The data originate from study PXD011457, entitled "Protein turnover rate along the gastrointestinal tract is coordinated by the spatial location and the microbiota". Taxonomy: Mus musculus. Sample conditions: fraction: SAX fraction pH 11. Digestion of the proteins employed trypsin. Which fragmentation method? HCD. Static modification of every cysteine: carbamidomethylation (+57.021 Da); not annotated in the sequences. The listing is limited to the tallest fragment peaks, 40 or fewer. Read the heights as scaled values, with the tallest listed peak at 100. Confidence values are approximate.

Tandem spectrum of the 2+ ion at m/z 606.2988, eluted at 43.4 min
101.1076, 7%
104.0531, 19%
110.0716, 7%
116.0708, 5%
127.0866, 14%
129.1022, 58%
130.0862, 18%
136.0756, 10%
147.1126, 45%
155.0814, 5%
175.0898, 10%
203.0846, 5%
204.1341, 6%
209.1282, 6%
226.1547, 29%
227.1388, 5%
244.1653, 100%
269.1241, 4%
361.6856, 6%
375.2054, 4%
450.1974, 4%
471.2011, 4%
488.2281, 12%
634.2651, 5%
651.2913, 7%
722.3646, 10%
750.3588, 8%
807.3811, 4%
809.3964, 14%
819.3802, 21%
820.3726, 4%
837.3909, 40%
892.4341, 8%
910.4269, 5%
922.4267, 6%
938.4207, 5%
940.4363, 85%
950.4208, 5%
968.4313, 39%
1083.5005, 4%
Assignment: AMERYVSMPK, probability 99%
Mods: none
Formula: C52H86N14O15S2
Theoretical neutral mass: 1210.5839 Da
Mass error: -0.7 ppm
Backbone bonds with an ion: 7 of 9
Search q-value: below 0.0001
From protein: All-trans-retinol 13,14-reductase (Retsat, Q64FW2)
Residues: 418-427
Taxon: Mus musculus
Neutral mass: 1210.583 Da
Order not fixed by the main ion series: A1-M2, E3-R4
Matched peaks:
244.1653	y2
940.4363	a8
129.1022	y1-H2O
147.1126	y1
837.3909	b7
968.4313	b8
226.1547	y2-H2O
819.3802	b7-H2O
104.0531	immonium M
130.0862	y1-NH3
809.3964	a7
488.2281	b4
136.0756	immonium Y
722.3646	a6
175.0898	a2
750.3588	b6
651.2913	b5
101.1076	immonium K
227.1388	y2-NH3
950.4208	b8-H2O
203.0846	b2
634.2651	b5-NH3
471.2011	b4-NH3
820.3726	b7-NH3
375.2054	y3